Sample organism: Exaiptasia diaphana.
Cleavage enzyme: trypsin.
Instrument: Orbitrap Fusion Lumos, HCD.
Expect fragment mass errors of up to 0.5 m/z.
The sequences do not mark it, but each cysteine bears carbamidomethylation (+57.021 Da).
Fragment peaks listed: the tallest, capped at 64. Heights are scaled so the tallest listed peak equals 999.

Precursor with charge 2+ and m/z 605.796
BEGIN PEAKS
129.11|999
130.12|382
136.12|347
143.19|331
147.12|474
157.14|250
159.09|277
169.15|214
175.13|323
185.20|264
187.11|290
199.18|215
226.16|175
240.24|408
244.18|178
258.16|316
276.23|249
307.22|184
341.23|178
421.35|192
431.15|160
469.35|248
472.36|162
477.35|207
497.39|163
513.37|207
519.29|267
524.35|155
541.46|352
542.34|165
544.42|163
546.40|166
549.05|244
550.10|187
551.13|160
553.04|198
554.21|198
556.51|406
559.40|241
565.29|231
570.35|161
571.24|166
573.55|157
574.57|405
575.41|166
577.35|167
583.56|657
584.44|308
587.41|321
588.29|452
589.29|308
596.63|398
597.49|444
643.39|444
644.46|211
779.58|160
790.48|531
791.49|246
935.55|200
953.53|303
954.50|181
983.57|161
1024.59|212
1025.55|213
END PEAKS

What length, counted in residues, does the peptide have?
11 residues.

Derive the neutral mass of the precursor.
1209.577 Da, i.e. (m/z − 1.00728) × 2.

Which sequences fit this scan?
VSAYFSSQGHK
Confidence: 99%

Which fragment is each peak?
| m/z | ion |
|---|---|
| 129.11 | y1-H2O |
| 136.12 | imm(Y) |
| 147.12 | y1 |
| 159.09 | a2 |
| 169.15 | b2-H2O |
| 187.11 | b2 |
| 240.24 | b3-H2O |
| 258.16 | b3 |
| 341.23 | y3 |
| 421.35 | b4 |
| 469.35 | y4 |
| 477.35 | y8++ |
| 556.51 | y5 or y10++ |
| 596.63 | prec-H2O++ |
| 643.39 | y6 |
| 644.46 | y6 M+1 |
| 790.48 | y7 |
| 791.49 | y7 M+1 |
| 935.55 | y8-H2O |
| 953.53 | y8 |
| 954.50 | y8 M+1 |
| 1024.59 | y9 |

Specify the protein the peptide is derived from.
Caspase-3 (A0A913XIS4), residues 275 to 285.